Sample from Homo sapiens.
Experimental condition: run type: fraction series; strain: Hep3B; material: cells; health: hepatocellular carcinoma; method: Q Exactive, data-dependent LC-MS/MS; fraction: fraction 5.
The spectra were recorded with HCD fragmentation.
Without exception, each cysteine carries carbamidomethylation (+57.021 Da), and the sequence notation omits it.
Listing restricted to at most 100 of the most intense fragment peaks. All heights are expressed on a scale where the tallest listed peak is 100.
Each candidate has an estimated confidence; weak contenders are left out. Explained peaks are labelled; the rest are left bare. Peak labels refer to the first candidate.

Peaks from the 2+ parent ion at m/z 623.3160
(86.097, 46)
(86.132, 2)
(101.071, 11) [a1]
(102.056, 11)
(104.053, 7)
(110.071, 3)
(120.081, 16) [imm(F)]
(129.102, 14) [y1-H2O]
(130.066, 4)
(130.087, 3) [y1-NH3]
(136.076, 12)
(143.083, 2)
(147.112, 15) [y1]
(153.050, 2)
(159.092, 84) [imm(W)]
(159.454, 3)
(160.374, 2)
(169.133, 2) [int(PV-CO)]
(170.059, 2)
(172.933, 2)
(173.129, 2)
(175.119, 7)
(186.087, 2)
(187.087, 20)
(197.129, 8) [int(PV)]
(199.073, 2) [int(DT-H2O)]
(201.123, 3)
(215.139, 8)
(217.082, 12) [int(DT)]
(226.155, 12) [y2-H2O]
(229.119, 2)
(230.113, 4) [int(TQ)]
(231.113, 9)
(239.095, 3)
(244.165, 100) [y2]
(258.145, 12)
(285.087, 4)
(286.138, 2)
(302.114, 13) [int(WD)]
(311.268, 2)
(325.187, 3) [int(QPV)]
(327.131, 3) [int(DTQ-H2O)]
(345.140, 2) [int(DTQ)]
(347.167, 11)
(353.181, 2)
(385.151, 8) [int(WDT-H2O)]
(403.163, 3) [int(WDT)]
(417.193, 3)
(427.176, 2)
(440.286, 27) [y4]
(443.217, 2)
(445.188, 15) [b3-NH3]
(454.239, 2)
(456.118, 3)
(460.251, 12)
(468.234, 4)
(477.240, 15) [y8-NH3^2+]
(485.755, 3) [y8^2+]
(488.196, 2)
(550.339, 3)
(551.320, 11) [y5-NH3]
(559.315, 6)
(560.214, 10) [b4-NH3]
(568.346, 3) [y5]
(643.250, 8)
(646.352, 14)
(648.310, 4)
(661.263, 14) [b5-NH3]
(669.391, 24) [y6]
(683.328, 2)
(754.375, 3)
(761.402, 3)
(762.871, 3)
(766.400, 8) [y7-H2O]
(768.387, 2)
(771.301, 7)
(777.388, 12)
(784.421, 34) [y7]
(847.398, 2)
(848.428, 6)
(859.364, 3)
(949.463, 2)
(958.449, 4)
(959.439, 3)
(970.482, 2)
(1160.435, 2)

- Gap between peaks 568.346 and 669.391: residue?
  The difference is 101.045, which corresponds to threonine (T), residue mass 101.048.

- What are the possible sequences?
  {"QFWDTQPVPK": 0.99}

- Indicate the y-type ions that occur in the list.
  y1, y2, y4, y5, y6, y7 and y8.

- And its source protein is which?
  Glycylpeptide N-tetradecanoyltransferase 1 (NMT1, P30419), residues 118 to 127 (not unique: other genes encoding it, 1).

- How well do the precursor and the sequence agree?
  Against the calculated m/z of 623.3168, the error is -1.2 ppm.